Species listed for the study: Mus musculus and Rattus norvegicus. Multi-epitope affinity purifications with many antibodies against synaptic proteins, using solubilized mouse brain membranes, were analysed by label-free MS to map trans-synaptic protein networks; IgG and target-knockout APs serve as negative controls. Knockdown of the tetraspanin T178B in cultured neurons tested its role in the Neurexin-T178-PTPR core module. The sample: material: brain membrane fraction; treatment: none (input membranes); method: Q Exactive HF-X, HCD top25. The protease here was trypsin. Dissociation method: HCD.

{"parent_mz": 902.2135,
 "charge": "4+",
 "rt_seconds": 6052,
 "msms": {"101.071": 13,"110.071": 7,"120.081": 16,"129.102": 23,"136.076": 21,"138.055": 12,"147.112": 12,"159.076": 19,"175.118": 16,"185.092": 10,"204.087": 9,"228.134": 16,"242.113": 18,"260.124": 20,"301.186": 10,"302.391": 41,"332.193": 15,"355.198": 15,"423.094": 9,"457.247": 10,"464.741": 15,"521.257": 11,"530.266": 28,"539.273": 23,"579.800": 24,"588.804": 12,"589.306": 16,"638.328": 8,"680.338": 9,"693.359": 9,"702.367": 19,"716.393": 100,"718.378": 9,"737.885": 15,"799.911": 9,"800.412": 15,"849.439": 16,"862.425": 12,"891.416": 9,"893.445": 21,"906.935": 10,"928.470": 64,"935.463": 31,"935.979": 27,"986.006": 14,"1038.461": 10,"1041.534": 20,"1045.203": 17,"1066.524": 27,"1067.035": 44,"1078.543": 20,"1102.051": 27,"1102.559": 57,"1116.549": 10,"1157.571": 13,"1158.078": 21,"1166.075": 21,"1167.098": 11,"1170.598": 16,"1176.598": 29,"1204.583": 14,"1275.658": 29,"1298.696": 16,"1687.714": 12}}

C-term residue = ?
Lysine (K).

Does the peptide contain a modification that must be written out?
No, there is none to report.

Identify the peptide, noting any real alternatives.
TGTLTTNRMTVVQAYVGDVHYKEIPDPSSINAK
P(correct): 0.99
Close rivals: none close

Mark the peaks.
- imm. Q, 101.071
- imm. H, 110.071
- y1-H2O, 129.102
- imm. Y, 136.076
- y1, 147.112
- b2, 159.076
- internal PS, 185.092
- internal VQ, 228.134
- b3-H2O, 242.113
- b3, 260.124
- y3, 332.193
- b4-H2O, 355.198
- y9++, 464.741
- b10-H2O++, 530.266
- b10++, 539.273
- b11-H2O++, 579.800
- b11++, 588.804
- b11++ M+1, 589.306
- b12++, 638.328
- b13-H2O++, 693.359
- b13++, 702.367
- y7, 716.393
- b14++, 737.885
- y14++, 799.911
- y14++ M+1, 800.412
- y15++, 849.439
- b24+++, 893.445
- y9, 928.470
- y17++, 935.463
- y17++ M+1, 935.979
- y10, 1041.534
- y19++, 1066.524
- y19++ M+1, 1067.035
- y29+++, 1078.543
- y20++, 1102.051
- y20++ M+1, 1102.559
- y21-NH3++, 1157.571
- y21-NH3++ M+1, 1158.078
- y21++, 1166.075
- y11, 1170.598
- b11, 1176.598
- b12, 1275.658
- y12, 1298.696

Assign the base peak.
The ion observed at m/z 716.393 is y7. It represents the last 7 residues (PSSINAK), charge 1+.

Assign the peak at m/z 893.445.
Ion b24+++ is the peak at m/z 893.445: the first 24 residues (TGTLTTNRMTVVQAYVGDVHYKEI), charge 3+.